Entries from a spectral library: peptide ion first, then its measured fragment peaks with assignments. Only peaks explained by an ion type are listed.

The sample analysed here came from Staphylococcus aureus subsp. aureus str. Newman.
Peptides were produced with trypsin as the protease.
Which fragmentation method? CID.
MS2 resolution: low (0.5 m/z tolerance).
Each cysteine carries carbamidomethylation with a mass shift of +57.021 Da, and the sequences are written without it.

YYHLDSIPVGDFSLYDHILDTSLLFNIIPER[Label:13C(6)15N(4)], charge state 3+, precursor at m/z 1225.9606
1393.01	100 [y24++]
1550.61	21 [y27++]
1117.37	21 [y29+++]
874.45	20 [b7-H2O+]
1493.11	19 [y26++]
1633.74	18 [b28++]
1607.19	18 [y28++]
1294.99	14 [y22++]
892.57	11 [b7+]
1389.97	11 [b24++]
1312.86	9 [y11+]
1208.94	9 [y20++]
1384.05	9 [y24-H2O++]
1427.91	9 [y12+]
1011.77	8 [y8+]
1068.64	7 [b18++]
898.66	7 [y7+]
1012.68	6 [y8+ isotope]
875.50	5 [b7-H2O+ isotope]
1124.84	5 [y9+]
411.34	5 [y3+]
Match confidence: 99%